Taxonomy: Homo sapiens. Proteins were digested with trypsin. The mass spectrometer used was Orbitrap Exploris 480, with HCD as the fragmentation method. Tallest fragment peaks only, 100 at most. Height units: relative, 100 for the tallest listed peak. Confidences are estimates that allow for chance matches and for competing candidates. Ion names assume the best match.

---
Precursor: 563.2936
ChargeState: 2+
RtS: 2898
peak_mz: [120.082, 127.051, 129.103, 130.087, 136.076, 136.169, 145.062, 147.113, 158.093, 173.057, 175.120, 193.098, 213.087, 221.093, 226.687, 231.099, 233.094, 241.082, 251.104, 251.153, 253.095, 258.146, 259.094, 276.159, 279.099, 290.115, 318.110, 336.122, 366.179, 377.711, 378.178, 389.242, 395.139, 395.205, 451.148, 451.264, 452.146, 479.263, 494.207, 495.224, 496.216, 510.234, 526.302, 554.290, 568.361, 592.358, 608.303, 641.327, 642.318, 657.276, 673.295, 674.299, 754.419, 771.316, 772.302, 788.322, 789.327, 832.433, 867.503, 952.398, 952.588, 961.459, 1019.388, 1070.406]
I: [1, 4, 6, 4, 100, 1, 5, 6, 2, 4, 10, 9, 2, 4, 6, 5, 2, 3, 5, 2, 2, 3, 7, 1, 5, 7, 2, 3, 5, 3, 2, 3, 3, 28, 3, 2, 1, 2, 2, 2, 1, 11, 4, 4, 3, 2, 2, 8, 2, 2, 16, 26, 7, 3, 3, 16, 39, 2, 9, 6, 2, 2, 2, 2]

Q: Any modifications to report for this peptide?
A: The answer is no.

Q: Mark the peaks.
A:
- y7, 867.503
- y5, 641.327
- b2, 259.094
- y6, 754.419
- y1, 147.113
- y1-H2O, 129.103
- a2, 231.099
- y1-NH3, 130.087
- y4, 526.302
- parent-H2O++, 554.290
- y3, 389.242
- b2-H2O, 241.082
- y2-H2O, 258.146
- y6++, 377.711
- b8-H2O, 961.459
- b7-H2O, 832.433
- y2, 276.159

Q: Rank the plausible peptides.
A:
  EELLDHLEK, probability 0.99
Another precursor seems to contribute: DGYDYDGYR, charge 2, m/z 562.22; its peaks: b2 173.057, y1 175.120, b3 336.122, y3 395.205, b4 451.148, y4 510.234, y5 673.295, y6 788.322